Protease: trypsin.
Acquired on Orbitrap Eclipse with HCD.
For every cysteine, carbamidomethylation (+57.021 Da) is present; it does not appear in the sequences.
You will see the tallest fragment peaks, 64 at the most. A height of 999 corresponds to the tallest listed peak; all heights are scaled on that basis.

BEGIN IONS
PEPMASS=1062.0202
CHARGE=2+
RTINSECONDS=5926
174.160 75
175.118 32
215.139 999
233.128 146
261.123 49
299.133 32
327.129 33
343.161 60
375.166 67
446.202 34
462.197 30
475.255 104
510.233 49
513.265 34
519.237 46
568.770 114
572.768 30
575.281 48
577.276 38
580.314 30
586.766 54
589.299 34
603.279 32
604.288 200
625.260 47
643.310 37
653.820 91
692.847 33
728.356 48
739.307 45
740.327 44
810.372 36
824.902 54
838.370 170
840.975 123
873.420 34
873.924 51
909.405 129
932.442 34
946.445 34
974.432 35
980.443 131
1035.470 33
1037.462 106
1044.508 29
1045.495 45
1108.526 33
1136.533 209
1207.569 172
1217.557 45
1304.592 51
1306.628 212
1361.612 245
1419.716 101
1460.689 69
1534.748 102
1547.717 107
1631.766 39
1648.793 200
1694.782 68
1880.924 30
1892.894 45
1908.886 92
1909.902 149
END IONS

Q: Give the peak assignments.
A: y2 (215.14), internal PY-CO (233.13), internal PY (261.12), internal DNP (327.13), internal LDN (343.16), internal NPY (375.17), y4 (475.26), b5 (510.23), b12^2+ (519.24), b13^2+ (568.77), y5 (589.30), b14^2+ (604.29), b6 (625.26), b15^2+ (653.82), b8 (739.31), a9 (810.37), b18^2+ (824.90), b9 (838.37), b19^2+ (873.42), b19^2+ isotope (873.92), b10 (909.41), b20-NH3^2+ (946.45), b11 (980.44), b12 (1037.46), b13 (1136.53), b14 (1207.57), b15 (1306.63), b16 (1419.72), b17 (1534.75), b18-NH3 (1631.77), b18 (1648.79)

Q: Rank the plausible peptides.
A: ATEHADGGVAAGVAVLDNPYPV
Confidence: 0.99
Competing matches: none